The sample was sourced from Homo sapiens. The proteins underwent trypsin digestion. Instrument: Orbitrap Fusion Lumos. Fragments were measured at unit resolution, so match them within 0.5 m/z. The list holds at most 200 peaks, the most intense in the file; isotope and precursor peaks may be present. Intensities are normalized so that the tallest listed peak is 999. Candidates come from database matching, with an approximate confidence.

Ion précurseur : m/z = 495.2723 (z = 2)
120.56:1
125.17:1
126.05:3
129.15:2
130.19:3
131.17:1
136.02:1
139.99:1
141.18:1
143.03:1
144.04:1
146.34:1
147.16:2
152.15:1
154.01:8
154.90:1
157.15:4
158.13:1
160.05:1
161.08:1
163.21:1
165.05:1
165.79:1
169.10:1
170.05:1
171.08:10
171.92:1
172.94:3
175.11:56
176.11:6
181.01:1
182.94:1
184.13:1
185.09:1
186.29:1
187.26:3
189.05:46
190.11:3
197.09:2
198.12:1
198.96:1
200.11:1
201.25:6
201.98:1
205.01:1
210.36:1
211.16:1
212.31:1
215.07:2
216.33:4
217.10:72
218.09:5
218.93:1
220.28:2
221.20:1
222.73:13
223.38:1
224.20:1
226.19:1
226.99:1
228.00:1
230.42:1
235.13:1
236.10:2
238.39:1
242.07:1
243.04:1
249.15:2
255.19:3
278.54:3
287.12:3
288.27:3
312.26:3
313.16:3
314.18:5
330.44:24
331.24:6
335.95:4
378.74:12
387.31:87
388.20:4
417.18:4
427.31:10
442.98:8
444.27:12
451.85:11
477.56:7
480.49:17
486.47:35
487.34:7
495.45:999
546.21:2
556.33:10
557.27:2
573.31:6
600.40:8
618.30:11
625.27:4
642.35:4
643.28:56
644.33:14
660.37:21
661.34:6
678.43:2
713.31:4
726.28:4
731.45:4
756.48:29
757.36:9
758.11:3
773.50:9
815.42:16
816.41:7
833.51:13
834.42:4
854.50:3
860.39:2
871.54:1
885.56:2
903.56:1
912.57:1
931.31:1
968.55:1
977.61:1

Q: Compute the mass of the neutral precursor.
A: 988.530 Da, the result of (m/z minus 1.00728) times 2.

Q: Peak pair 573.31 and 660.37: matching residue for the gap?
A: Taking the difference yields 87.06, in agreement with serine (S), residue mass 87.03.

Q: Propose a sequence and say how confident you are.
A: SEISELRR - 90%

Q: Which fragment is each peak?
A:
157.15,y1-H2O+
175.11,y1+
189.05,a2+
217.10,b2+
287.12,y4++
312.26,b3-H2O+
314.18,y2-NH3+
331.24,y2+
387.31,y6++
417.18,b4+
427.31,y3-NH3+
442.98,y7-H2O++
444.27,y3+
451.85,y7++
486.47,parent-H2O++
546.21,b5+
556.33,y4-NH3+
557.27,y4-NH3+ 13C
573.31,y4+
642.35,y5-H2O+
660.37,y5+
661.34,y5+ 13C
756.48,y6-NH3+
757.36,y6-NH3+ 13C
773.50,y6+
815.42,b7+
816.41,b7+ 13C
885.56,y7-NH3+

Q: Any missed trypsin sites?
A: The enzyme failed to cut after R7, giving a count of 1.

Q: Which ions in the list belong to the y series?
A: y1, y2, y3, y4, y5, y6 and y7.

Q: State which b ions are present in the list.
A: b2, b4, b5 and b7.